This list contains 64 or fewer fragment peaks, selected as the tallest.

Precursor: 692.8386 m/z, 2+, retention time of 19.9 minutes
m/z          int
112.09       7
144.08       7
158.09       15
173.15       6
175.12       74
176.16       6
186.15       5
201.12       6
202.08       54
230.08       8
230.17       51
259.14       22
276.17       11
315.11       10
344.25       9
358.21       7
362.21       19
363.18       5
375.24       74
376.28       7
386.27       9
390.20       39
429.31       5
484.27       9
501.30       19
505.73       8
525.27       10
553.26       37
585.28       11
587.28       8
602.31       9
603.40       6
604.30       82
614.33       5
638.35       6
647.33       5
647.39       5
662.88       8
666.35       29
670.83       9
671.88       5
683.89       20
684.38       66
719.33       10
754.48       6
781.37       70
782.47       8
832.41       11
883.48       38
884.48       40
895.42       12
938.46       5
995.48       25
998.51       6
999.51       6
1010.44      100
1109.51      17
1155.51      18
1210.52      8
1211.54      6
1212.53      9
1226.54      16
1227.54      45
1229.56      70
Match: (+229.16)-C(+57.02)YIDNDVTR (0.99)
Chemical formula: C55[13C]4H94N15[15N]O20S | Intensity explained: 56% | Bond coverage: 8 of 8 | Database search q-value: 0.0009 | Precursor neutral mass: 1383.663 Da | Termini: one end was not made by the enzyme
Matched peaks:
b6 1010.44
y5 604.30
y1 175.12
y3 375.24
b4 781.37
whole tag 230.17
b1 390.20
b2 553.26
b3 666.35
y8 995.48
y2-NH3 259.14
a1 362.21
b7 1109.51
y1-NH3 158.09
b5 895.42
y7 832.41
y2 276.17
y6 719.33
a2 525.27
y5-NH3 587.28
internal-DN 230.08
Imm-R-NH3 112.09
y3-NH3 358.21
internal-VT 201.12
a3 638.35

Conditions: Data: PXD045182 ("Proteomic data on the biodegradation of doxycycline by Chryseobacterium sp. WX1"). The sample was taken from Chryseobacterium sp. P567. Sample conditions: strain: WX1; material: cells; time: 24 h; medium: doxycycline degradation medium. The sample was digested using trypsin. Instrument: Orbitrap Exploris 480 (fragmentation by HCD).